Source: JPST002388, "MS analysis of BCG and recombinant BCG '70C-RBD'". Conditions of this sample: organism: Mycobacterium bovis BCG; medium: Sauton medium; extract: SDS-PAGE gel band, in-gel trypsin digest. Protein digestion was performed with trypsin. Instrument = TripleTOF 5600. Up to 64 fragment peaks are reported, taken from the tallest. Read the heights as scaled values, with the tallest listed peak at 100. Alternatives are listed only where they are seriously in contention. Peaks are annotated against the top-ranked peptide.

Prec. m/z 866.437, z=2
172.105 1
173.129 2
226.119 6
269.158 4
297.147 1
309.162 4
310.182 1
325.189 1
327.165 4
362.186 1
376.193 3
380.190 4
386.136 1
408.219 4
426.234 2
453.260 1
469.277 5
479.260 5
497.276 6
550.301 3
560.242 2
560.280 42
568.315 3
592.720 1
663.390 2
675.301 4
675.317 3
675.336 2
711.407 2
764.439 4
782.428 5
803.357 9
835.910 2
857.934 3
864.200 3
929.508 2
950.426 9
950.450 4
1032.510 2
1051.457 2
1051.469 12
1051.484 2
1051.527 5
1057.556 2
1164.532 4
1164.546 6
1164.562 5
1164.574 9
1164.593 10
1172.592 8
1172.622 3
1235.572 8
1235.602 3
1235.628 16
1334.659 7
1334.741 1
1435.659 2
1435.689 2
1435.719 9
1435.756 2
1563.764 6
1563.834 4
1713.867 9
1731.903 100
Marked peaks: 226.119 is b3 | 327.165 is int(PGAT) | 376.193 is y4 | 380.190 is b5-18 | 426.234 is int(PGATV) | 469.277 is a6 | 479.260 is b6-18 | 497.276 is b6 | 550.301 is b7-18 | 560.280 is y6 | 568.315 is b7 | 663.390 is b8-18 | 675.301 is y7 | 764.439 is b9-18 | 782.428 is b9 | 803.357 is y8 | 857.934 is prec-17^2+ | 929.508 is b10 | 950.426 is y9 | 1051.484 is y10 | 1057.556 is b11 | 1164.562 is y11 | 1172.592 is b12 | 1235.602 is y12 | 1334.659 is y13 | 1435.719 is y14 | 1563.764 is y16
Candidate sequences: {"APGATVALTFQDPSGGSR": "99%"}
Modifications: none
Elemental formula: C74H118N22O26
Share of listed intensity explained: 41%
Precursor neutral mass: 1730.859 Da
Order not fixed by the main ion series: A1-P2, P13-S14, G15-R18